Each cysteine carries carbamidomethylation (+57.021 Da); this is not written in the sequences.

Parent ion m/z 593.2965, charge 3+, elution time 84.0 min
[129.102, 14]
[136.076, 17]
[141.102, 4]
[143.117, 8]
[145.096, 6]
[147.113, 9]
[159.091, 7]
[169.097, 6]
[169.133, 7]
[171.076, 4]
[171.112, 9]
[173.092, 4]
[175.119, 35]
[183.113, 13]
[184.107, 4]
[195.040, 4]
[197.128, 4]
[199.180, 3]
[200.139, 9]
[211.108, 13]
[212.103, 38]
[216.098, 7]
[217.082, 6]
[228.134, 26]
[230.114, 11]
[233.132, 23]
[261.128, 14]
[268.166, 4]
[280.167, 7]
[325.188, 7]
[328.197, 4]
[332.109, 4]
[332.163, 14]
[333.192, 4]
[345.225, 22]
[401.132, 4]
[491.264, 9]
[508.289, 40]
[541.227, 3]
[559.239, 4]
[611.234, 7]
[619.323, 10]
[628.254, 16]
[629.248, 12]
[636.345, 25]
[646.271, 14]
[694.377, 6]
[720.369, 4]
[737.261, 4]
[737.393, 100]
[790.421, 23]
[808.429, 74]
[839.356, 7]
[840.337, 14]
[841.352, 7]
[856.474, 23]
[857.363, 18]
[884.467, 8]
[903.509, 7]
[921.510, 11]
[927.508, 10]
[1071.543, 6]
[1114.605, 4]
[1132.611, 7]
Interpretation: LNTDDSPNIATQYGIR 99%
Mods: none
Molecular formula: C75H120N22O28
Calculated mass: 1776.8642 Da
Error: +1.9 ppm
Intensity explained: 75%
Backbone bonds with an ion: 10 of 15
Measured neutral mass: 1776.868 Da
Order not shown by the fragments: L1-N2, T3-D5, P7-N8, G14-I15
Annotated peaks:
136.08: imm(Y)
143.12: GI-CO internal
145.10: AT-CO internal
171.11: GI internal
173.09: AT internal
175.12: y1
184.11: PN-CO internal
200.14: a2
211.11: b2-NH3
212.10: PN internal
216.10: NT internal
217.08: TD internal
228.13: b2
230.11: TQ internal
325.19: PNI internal
328.20: y3-NH3
332.11: TDD internal
345.23: y3
491.26: y4-NH3
508.29: y4
541.23: b5-H2O
559.24: b5
619.32: y5-NH3
628.25: b6-H2O
629.25: b6-NH3
636.35: y5
646.27: b6
720.37: y6-NH3
737.39: y6
790.42: y7-H2O
808.43: y7
839.36: b8-H2O
840.34: b8-NH3
857.36: b8
903.51: y8-H2O
921.51: y8
1114.61: y10-H2O
1132.61: y10

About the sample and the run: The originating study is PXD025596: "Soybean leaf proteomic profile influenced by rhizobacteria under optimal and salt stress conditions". This sample is of Glycine max origin. Sample details: material: leaf; setting: growth chamber, vermiculite; time: 28 days after planting. Proteolysis: trypsin. The mass spectrometer used for acquisition was Q Exactive HF.